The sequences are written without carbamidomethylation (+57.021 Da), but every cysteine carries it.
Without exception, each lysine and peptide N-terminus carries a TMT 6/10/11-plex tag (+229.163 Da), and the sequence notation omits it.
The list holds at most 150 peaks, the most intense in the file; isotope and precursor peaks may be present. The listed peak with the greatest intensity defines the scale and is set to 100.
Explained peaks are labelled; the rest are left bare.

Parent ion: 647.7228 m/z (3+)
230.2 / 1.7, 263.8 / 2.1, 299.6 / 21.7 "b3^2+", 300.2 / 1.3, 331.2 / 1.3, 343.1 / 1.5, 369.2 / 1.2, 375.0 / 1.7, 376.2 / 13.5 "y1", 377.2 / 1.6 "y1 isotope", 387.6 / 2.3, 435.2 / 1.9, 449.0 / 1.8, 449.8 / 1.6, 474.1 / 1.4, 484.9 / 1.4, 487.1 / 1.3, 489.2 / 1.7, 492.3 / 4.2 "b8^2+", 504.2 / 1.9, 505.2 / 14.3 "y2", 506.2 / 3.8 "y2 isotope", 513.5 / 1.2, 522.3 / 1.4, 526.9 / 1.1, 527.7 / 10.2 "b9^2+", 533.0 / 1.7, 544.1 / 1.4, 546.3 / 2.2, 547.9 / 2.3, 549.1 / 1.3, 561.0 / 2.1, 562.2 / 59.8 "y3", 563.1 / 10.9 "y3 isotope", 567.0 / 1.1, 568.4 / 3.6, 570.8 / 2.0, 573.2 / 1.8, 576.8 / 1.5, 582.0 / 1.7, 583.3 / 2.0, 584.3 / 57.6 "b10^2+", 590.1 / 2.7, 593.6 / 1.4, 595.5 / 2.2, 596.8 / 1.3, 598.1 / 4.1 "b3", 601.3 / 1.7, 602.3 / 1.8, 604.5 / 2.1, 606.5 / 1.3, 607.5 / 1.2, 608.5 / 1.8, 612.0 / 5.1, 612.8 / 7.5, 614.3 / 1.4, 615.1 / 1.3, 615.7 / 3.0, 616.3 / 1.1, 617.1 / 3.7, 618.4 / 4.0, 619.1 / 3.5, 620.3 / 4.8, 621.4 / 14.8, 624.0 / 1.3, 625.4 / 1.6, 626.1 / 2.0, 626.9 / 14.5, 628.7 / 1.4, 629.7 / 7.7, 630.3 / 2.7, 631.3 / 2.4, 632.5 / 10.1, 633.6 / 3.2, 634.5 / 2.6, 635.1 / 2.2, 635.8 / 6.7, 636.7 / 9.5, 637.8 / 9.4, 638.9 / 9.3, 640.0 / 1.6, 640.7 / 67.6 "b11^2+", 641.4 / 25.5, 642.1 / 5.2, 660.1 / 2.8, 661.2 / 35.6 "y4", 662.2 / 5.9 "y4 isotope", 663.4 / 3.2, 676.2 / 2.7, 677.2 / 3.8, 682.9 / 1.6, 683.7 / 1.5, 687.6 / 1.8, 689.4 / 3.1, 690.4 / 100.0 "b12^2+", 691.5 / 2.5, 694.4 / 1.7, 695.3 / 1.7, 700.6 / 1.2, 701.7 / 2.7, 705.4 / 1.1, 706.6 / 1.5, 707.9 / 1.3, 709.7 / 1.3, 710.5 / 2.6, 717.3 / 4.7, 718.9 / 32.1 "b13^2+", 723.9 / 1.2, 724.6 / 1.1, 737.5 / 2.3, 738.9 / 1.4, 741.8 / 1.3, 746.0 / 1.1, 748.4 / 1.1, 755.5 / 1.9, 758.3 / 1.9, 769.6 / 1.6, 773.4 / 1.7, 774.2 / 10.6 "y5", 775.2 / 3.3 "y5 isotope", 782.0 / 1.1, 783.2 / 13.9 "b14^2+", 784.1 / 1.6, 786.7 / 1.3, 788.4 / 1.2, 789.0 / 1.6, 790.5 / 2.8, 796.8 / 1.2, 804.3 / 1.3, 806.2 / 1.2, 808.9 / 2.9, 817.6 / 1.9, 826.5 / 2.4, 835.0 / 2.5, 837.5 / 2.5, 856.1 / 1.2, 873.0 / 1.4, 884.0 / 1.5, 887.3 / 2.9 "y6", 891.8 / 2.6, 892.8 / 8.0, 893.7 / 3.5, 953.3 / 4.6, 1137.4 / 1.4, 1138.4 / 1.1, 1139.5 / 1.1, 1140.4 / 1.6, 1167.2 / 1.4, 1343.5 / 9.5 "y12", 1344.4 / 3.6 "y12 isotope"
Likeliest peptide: RPN(deam)GVSAAALLVGEK
Posterior probability: 0.90
Mods: deamidation on N3
Molecular formula: C80[13C]8H151N21[15N]2O25
Theoretical neutral mass: 1940.1461 Da
Taxon: Mus musculus
Precursor neutral mass: 1940.147 Da
Order not fixed by the main ion series: R1-N3, G4-A8

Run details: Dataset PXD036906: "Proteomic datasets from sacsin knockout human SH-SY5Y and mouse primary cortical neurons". The sample was taken from Mus musculus. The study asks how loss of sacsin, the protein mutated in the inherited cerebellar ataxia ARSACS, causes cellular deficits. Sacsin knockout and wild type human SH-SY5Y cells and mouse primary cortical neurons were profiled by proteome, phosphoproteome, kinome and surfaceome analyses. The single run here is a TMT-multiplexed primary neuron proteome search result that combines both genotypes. Protease: trypsin. Ion dissociation was performed by CID. Fragment tolerance: 0.5 m/z.